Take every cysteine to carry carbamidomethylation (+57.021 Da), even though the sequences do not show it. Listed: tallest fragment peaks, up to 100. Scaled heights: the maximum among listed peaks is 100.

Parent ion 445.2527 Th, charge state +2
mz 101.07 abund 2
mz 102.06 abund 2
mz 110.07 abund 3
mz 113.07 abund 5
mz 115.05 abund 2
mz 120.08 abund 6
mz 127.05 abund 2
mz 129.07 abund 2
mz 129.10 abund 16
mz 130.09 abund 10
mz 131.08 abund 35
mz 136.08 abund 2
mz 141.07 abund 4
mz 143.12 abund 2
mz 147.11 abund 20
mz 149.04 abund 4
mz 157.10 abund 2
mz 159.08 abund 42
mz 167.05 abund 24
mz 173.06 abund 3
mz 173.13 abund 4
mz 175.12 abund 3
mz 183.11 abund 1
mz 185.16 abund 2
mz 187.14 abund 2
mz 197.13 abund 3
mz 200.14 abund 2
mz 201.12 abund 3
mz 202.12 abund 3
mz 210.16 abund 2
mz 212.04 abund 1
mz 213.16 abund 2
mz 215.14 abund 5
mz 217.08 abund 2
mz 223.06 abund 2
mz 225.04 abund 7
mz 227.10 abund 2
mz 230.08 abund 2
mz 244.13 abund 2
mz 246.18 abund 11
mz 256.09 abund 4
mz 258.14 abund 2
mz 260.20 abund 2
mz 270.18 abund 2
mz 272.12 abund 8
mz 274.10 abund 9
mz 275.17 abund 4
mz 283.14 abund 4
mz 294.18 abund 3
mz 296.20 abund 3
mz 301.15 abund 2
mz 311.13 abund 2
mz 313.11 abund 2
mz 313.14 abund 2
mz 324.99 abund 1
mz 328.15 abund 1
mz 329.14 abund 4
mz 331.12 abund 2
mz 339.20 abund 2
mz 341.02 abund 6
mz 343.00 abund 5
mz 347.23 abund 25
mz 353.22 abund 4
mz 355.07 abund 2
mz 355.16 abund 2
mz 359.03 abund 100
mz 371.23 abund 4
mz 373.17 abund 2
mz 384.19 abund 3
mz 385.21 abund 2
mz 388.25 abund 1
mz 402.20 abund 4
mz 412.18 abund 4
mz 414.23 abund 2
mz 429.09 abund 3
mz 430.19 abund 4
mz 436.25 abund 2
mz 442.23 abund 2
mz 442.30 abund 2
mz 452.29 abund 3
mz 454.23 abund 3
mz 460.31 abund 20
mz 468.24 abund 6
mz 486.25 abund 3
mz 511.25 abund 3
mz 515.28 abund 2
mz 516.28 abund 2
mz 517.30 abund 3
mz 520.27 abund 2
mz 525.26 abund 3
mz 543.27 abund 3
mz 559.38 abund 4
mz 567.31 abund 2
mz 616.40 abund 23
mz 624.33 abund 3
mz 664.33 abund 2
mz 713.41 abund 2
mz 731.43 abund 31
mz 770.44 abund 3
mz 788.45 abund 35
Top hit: TGDGVITVK (99%)
Molecular formula: C38H68N10O14
Monoisotopic mass: 888.4916 Da
Explained intensity: 57%
Bond coverage: 8 of 8
Neutral mass: 888.491 Da
Order taken from the database: none
Annotated peaks: 147.11 y(1) | 246.18 y(2) | 347.23 y(3) | 460.31 y(4) | 559.38 y(5) | 616.40 y(6) | 731.43 y(7) | 788.45 y(8) | 159.08 b(2) | 274.10 b(3) | 331.12 b(4) | 430.19 b(5) | 543.27 b(6) | 129.10 y(1)-18 | 130.09 y(1)-17 | 442.30 y(4)-18 | 713.41 y(7)-18 | 770.44 y(8)-18 | 141.07 b(2)-18 | 256.09 b(3)-18 | 313.11 b(4)-18 | 412.18 b(5)-18 | 525.26 b(6)-18 | 131.08 a(2) | 402.20 a(5) | 515.28 a(6) | 436.25 precursor-18(2+) | 157.10 GV internal | 173.06 GD internal | 173.13 TV-28 internal | 183.11 TV-18 internal | 185.16 VI-28 internal | 187.14 IT-28 internal | 197.13 IT-18 internal | 201.12 TV internal | 213.16 VI internal | 215.14 IT internal | 230.08 GDG internal | 270.18 GVI internal | 272.12 DGV internal | 329.14 GDGV internal | 371.23 GVIT internal | 385.21 DGVI internal

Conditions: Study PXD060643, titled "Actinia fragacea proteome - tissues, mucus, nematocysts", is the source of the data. Source organism: Actinia fragacea. Recorded for this sample: extract: SDT buffer protein extract, trypsin digest. The digest was prepared with trypsin. For these measurements the instrument was Q Exactive HF and fragmentation was done by HCD.